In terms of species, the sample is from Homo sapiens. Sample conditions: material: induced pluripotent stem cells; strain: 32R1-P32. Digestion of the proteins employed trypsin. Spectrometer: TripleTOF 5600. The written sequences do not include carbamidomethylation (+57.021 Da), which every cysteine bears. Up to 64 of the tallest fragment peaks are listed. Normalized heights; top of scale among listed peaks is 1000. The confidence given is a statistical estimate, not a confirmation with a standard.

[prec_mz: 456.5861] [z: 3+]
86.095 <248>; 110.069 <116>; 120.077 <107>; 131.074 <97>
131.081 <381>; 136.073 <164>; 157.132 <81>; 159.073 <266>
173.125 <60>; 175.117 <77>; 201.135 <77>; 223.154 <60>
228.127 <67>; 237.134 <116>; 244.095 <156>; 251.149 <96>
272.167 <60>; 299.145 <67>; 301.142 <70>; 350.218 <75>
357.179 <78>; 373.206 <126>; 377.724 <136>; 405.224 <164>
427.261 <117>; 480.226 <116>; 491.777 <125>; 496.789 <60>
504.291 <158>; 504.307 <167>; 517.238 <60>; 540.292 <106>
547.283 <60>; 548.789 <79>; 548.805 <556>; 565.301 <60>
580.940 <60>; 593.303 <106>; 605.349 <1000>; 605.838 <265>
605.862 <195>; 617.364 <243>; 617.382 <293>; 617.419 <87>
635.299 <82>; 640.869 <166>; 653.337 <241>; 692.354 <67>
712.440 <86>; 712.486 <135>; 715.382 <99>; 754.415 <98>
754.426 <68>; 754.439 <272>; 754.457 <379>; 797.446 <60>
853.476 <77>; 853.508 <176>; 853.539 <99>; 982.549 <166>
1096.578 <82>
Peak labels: 175.12 -> y1; 405.22 -> y3; 504.29 -> y4; 617.38 -> y5; 754.44 -> y6; 377.72 -> y6++; 853.51 -> y7; 427.26 -> y7++; 982.55 -> y8; 491.78 -> y8++; 1096.58 -> y9; 548.81 -> y9++; 605.35 -> y10++; 640.87 -> y11++; 540.29 -> y9-NH3++; 131.08 -> a2; 223.15 -> int. HL-CO; 237.13 -> int. VH; 244.10 -> int. NE; 251.15 -> int. HL; 350.22 -> int. VHL; 357.18 -> int. LNE; 86.10 -> Imm-L/I; 110.07 -> Imm-H
What it could be:
1. SALNEVHLVVMR (secure)
Modifications: none | Chemical formula: C59H102N18O17S | Error: -1.9 ppm | Share of listed intensity explained: 53% | Backbone bonds with an ion: 10 of 11 | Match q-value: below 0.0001 | Species: Homo sapiens | Neutral mass: 1366.736 Da